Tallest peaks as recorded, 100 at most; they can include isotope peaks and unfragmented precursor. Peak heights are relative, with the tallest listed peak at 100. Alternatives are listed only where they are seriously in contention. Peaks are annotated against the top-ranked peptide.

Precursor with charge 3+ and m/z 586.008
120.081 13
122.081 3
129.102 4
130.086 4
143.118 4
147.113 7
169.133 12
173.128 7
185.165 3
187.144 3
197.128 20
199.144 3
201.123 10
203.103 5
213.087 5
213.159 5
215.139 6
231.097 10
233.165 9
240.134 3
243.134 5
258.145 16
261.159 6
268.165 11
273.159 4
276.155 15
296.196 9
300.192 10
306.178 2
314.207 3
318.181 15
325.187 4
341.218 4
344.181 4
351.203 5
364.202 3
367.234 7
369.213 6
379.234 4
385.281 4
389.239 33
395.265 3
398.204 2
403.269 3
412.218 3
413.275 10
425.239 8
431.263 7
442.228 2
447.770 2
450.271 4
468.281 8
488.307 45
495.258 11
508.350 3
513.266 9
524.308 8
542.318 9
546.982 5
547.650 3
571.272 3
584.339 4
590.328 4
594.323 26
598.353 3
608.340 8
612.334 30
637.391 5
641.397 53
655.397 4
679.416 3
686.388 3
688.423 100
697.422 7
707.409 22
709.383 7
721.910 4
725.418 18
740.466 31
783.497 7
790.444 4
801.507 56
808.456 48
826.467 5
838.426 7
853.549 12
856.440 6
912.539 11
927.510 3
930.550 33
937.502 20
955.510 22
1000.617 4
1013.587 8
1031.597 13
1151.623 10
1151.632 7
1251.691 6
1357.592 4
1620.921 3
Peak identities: y6 at 688.423, y7 at 801.507, b9-H2O at 808.456, y4 at 488.307, y3 at 389.239, y8 at 930.550, b7 at 612.334, b7-H2O at 594.323, b10 at 955.510, b8-H2O at 707.409, b2 at 197.128, b10-H2O at 937.502, b8 at 725.418, y2-H2O at 258.145, y2 at 276.155, y9 at 1031.597, a2 at 169.133, y8-H2O at 912.539, PVA internal at 268.165, TE internal at 231.097, LTVV internal at 413.275, TVV internal at 300.192, SL internal at 201.123, b3 at 296.196, PVATGS internal at 513.266, y9-H2O at 1013.587, b5 at 468.281, b12-H2O at 1151.632, y7-H2O at 783.497, y1 at 147.113, SL-CO internal at 173.128, b4 at 367.234, a8 at 697.422, LT internal at 215.139, PVAT internal at 369.213, b9 at 826.467, EL internal at 243.134, VL internal at 213.159, TE-H2O internal at 213.087, TE-CO internal at 203.103, b5-H2O at 450.271, a7 at 584.339, LTE internal at 344.181, y1-H2O at 129.102, y14-H2O++ at 721.910, y1-NH3 at 130.086, a10 at 927.510, LT-CO internal at 187.144, VV internal at 199.144, VL-CO internal at 185.165, LTV internal at 314.207, y13-H2O++ at 686.388
Sequence: VPVATGSLTELTVVLEK, 98%
Modified residues: none | Molecular formula: C79H138N18O26 | Calculated mass: 1755.0030 Da | Explained intensity: 69% | Backbone bonds with an ion: 13 of 16 | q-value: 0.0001 | Order not shown by the fragments: V1-P2, G6-S7, T12-V13

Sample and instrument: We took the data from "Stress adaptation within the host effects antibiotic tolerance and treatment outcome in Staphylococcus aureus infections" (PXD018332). In terms of species, the sample is from Staphylococcus aureus. Sample conditions: extract: insoluble protein fraction, trypsin digest. The peptides come from proteins digested with trypsin. These spectra were measured on Q Exactive.